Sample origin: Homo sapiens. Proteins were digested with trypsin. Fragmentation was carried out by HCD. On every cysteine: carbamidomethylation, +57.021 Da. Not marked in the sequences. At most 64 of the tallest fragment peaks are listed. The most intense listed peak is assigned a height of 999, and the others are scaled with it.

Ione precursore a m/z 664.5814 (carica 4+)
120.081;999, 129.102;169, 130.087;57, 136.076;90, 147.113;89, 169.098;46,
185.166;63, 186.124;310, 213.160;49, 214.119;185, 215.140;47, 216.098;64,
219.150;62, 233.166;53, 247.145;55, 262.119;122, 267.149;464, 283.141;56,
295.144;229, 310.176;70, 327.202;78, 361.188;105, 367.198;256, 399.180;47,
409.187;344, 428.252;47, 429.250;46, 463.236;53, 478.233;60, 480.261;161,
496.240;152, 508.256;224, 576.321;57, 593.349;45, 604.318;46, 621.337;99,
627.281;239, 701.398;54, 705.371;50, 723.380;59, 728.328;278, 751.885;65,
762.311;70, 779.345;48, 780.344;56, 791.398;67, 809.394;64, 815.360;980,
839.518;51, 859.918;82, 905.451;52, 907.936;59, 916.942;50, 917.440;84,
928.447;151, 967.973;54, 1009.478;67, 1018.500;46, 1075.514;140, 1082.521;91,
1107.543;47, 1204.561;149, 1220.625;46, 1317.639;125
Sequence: FFNVLTTNTDGKIEFISTMEGYK (confident, 99%)
Modifications: none
Monoisotopic mass: 2654.2938 Da
Share of listed intensity explained: 86%
From protein: Gamma-glutamyl hydrolase (GGH, Q92820)
Protein's organism: Homo sapiens
Measured neutral mass: 2654.296 Da
Residues the ladder does not order: G11-K12
Assigned peaks: y1 (147.11), y2 (310.18), y3 (367.20), y4 (496.24), y5 (627.28), y6 (728.33), y7 (815.36), y8 (928.45), y9 (1075.51), y10 (1204.56), y11 (1317.64), y13^2 (751.89), y14^2 (809.39), y15^2 (859.92), y16^2 (916.94), b2 (295.14), b3 (409.19), b4 (508.26), b5 (621.34), y1-H2O (129.10), y1-NH3 (130.09), y4-H2O (478.23), y7-H2O^2 (399.18), y16-H2O^2 (907.94), y18-NH3^2 (1009.48), b5-NH3 (604.32), a2 (267.15), a4 (480.26), a5 (593.35), VL-CO internal (185.17), GK internal (186.12), VL internal (213.16), NV internal (214.12), LT internal (215.14), TN internal (216.10), FN internal (262.12), NVL internal (327.20), FNV internal (361.19), NVLT internal (428.25), immonium F (120.08), immonium Y (136.08), y16^2 isotope (917.44)